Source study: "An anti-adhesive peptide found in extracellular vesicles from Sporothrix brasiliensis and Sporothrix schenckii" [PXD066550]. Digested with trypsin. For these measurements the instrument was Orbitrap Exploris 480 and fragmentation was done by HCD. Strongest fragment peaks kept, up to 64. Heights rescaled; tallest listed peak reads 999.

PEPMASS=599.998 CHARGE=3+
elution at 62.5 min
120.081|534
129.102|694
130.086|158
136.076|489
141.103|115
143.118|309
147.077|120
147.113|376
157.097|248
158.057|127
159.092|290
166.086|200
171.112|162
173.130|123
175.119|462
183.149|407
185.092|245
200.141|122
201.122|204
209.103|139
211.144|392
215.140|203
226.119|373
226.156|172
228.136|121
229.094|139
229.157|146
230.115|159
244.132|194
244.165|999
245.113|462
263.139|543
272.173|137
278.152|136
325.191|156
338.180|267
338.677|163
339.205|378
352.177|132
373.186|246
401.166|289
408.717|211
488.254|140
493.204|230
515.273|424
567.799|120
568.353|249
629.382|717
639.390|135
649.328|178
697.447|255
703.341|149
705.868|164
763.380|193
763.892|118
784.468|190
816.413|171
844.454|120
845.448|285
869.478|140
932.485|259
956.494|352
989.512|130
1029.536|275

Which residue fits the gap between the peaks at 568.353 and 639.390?
The peaks are 71.037 apart, matching alanine (A) with residue mass 71.037.

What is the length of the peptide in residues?
16 residues long.

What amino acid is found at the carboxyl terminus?
Lysine (K).

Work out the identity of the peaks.
129.10 (y1-H2O); 130.09 (y1-NH3); 147.11 (y1); 226.16 (y2-H2O); 244.17 (y2); 352.18 (b6^2); 408.72 (b7^2); 493.20 (b4); 568.35 (y5); 639.39 (y6); 703.34 (b6); 816.41 (b7); 869.48 (y8)

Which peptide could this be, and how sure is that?
1. PEEHPILLTEAPINPK, 0.99

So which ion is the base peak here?
m/z 244.165 is assigned as y2, that is, the last 2 residues (PK), charge 1+.

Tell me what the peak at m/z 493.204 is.
The peak at m/z 493.204 is assigned to b4, which represents the first 4 residues (PEEH), charge 1+.

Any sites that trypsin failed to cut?
The peptide contains none.

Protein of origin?
Actin (ACT1, A0ABP0C6E7, Sporothrix eucalyptigena), residues 95 to 110 (not unique: other genes encoding it, 1).